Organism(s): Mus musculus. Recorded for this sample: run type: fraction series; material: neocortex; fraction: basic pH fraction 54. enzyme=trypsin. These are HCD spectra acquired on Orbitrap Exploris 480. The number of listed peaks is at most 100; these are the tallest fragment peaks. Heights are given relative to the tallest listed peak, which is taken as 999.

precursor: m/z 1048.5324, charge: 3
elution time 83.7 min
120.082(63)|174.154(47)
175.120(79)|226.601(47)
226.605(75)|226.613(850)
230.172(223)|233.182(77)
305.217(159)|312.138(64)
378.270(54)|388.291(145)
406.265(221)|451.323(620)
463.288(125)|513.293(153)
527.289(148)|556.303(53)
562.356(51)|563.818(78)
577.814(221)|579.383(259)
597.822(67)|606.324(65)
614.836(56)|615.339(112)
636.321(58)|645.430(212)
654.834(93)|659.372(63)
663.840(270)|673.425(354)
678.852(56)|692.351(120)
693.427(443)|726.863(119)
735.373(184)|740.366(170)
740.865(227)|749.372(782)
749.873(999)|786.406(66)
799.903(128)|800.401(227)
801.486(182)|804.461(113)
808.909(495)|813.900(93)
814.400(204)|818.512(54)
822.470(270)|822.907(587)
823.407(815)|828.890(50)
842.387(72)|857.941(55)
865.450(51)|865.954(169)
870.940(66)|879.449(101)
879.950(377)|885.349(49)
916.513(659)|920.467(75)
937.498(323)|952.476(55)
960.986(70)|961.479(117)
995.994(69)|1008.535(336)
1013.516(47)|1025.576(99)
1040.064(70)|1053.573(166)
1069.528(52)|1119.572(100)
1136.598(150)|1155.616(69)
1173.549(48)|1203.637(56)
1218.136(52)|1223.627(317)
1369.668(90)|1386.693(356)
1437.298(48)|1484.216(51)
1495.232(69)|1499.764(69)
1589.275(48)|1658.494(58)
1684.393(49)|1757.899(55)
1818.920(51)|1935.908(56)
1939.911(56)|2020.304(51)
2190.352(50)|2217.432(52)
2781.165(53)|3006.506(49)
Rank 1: (tmtpro)-TGPIQDHTGDGNFIYSQADENQK(tmtpro)
Certainty: secure
Could also be: none
Modified residues: a TMTpro tag on the N-terminus and a TMTpro tag on K23; Chemical formula: C123[13C]14H209N33[15N]4O47; Calculated monoisotopic mass: 3142.5453 Da; Precursor mass error: +9.6 ppm; Backbone bonds with an ion: 21 of 22; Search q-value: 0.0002; Source protein: Neuropilin-1 (Nrp1, P97333); Location: 680-702; Taxon: Mus musculus; Observed mass: 3142.575 Da; Order taken from the database: P3-I4
Interpreted peaks: y1 (451.323), y2 (579.383), y3 (693.427), y4 (822.470), y5 (937.498), y6 (1008.535), y7 (1136.598), y8 (1223.627), y9 (1386.693), y22^2 (1369.668), b1 (406.265), b2 (463.288), b4 (673.425), b5 (801.486), b6 (916.513), b7 (1053.573), b7^2 (527.289), b8^2 (577.814), b9^2 (606.324), b10^2 (663.840), b11^2 (692.351), b12^2 (749.372), b13^2 (822.907), b14 (1757.899), b14^2 (879.449), b15^2 (960.986), y2-NH3 (562.356), y4-H2O (804.461), y5-NH3 (920.467), y7-NH3 (1119.572), b10-H2O^2 (654.834), b12-H2O^2 (740.366), b12-NH3^2 (740.865), b13-H2O^2 (813.900), b13-NH3^2 (814.400), b14-NH3^2 (870.940), b15-NH3^2 (952.476), a1 (378.270), a4 (645.430), a7 (1025.576), immonium F (120.082), cleaved tag (305.217), b12^2 iso1 (749.873), b13^2 iso1 (823.407), b15^2 iso1 (961.479)